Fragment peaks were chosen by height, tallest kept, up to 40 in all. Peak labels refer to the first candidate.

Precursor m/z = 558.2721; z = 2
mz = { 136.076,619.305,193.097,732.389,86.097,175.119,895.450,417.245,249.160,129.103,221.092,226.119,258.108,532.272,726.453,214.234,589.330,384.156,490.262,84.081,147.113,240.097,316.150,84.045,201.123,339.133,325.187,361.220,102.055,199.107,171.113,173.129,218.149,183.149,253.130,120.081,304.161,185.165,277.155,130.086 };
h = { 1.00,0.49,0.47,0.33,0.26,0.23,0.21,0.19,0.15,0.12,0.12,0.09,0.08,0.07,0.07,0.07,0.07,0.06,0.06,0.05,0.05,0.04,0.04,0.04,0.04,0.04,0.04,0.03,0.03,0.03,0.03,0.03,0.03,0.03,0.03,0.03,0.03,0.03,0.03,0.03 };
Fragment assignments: 84.045 immonium E-H2O | 86.097 immonium L/I | 102.055 immonium E | 136.076 immonium Y | 173.129 int. LS-CO | 175.119 y(1) | 193.097 a(2) | 201.123 int. LS | 221.092 b(2) | 249.160 int. YL-CO | 277.155 int. YL | 304.161 y(2) | 316.150 int. LSD | 384.156 b(3) | 417.245 y(3) | 532.272 y(4) | 619.305 y(5) | 732.389 y(6) | 895.450 y(7)
Leading candidate: GYYLSDLER
Estimated probability: 0.99
Modified residues: none | Molecular formula: C50H74N12O17 | Share of listed intensity explained: 79% | Backbone bonds with an ion: 7 of 8 | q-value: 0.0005 | Residues the ladder does not order: G1-Y2

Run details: The study covers Bos taurus and Mus musculus. Sample details: material: retina serial section; section number: 4. Protease for the digest: trypsin. Acquisition: HCD on Q Exactive HF.